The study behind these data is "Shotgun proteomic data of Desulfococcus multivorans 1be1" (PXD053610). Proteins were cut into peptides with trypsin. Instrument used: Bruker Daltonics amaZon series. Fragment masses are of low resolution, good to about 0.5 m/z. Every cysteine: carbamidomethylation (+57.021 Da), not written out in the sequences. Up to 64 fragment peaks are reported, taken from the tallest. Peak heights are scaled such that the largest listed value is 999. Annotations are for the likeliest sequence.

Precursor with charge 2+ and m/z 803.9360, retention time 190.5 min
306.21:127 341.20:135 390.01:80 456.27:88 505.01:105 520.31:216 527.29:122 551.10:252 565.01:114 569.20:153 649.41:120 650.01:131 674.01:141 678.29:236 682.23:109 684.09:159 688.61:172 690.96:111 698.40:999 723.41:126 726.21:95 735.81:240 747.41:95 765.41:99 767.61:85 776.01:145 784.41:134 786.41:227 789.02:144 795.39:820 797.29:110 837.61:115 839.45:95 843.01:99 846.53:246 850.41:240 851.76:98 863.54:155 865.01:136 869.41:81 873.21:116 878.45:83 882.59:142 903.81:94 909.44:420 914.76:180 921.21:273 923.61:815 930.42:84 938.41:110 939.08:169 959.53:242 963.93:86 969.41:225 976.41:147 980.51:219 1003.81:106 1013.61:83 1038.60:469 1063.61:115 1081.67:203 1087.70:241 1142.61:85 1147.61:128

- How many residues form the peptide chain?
  Peptide length = 14 residues.

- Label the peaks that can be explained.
  y_2 at 306.21, y_4 at 520.31, y_5 at 649.41, y_7 at 909.44, y_8 at 980.51, y_9 at 1081.67, y_13^2 at 747.41, b_3 at 341.20, b_7 at 698.40, b_10 at 1087.70, y_9-H2O at 1063.61, prec-H2O^2 at 795.39

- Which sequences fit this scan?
  IVQNATAFLETIMR
Reliability: almost certain
Other possibilities: n/a

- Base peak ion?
  m/z 698.40: b_7, the first 7 residues (IVQNATA), charge 1+.

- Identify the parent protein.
  Large ribosomal subunit protein uL1 (rplA, S7UJI6), residues 185 to 198.

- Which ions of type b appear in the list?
  b3, b7 and b10.

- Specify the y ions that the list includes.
  y2, y4, y5, y7, y8, y9 and y13.